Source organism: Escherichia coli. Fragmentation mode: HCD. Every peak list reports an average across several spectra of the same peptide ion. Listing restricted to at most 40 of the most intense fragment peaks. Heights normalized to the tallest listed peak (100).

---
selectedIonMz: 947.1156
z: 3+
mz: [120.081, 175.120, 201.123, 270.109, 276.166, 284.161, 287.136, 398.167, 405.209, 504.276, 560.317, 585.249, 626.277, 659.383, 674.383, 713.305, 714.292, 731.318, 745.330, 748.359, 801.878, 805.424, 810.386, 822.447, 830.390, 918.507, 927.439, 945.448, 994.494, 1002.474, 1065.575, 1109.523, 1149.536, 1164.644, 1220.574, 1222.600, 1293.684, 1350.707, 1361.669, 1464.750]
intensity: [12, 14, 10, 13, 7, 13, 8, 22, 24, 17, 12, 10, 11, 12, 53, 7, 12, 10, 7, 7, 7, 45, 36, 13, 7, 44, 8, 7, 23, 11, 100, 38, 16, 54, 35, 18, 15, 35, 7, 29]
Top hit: (+42.01)-FDGFVHSIGFAPGDQLDGDYVNAVTR [almost certain]
PTMs: acetylation on the N-terminus | Chemical formula: C128H183N33O41 | Calculated monoisotopic mass: 2838.3249 Da | Explained intensity: 48% | Source protein: Enoyl-[acyl-carrier-protein] reductase [NADH] FabI (fabI, P0AEK4)
Peak assignments:
120.081 imm F
175.120 y1
201.123 internal SI
270.109 internal PGD
276.166 y2
398.167 internal PGDQ
405.209 internal SIGF
560.317 y5
626.277 internal PGDQLD
659.383 y6
745.330 b6
801.878 y15-NH3²⁺
805.424 y7-NH3
810.386 y15²⁺
822.447 y7
927.439 b8-H2O
945.448 b8
994.494 y9
1002.474 b9
1109.523 y10
1149.536 b10
1220.574 b11
1222.600 y11